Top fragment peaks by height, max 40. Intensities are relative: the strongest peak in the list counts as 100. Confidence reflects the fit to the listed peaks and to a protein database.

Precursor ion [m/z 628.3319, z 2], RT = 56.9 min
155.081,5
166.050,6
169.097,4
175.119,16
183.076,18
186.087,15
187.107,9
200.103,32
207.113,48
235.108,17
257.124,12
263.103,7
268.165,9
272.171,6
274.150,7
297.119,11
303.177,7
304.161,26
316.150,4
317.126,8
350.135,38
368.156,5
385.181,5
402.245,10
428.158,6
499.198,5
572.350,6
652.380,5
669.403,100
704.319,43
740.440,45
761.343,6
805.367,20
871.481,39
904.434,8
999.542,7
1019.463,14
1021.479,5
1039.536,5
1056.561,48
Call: AQGQMAPGIVAGR
Conf.: firm
Alternatives: n/a
PTMs: none | Formula: C52H90N18O16S | Monoisotopic mass: 1254.6503 Da | Precursor mass error: -0.8 ppm | Share of listed intensity explained: 59% | Backbone bonds with an ion: 9 of 12 | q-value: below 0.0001 | Protein's organism: Ruegeria pomeroyi
Interpreted peaks: y1 +R 175.12 | y3 +AG 303.18 | y4 +V 402.25 | y6 +GI 572.35 | y7 +P 669.40 | y8 +A 740.44 | y9 +M 871.48 | y10 +Q 999.54 | y11 +G 1056.56 | b2 +AQ 200.10 | b3 +G 257.12 | b4 +Q 385.18 | y7-NH3 652.38 | y11-NH3 1039.54 | b2-NH3 183.08 | b4-NH3 368.16 | b5-NH3 499.20 | internal-PG 155.08 | internal-AP 169.10 | internal-QG 186.09 | internal-PGI 268.17 | internal-GQM 317.13
Apparently also in the isolation window: SFDVTPTSDER (2+, m/z 627.29): b2 235.11 | y2 304.16 | b3 350.14 | y6 704.32 | y7 805.37 | y8 904.43 | y9 1019.46

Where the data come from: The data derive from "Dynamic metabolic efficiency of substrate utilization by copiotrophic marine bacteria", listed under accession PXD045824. The study's record names Alteromonas macleodii and Ruegeria pomeroyi DSS-3. Sample conditions: strain: DSS-3; material: cells; medium: acetate. Cleaved with trypsin. Recorded on Orbitrap Fusion.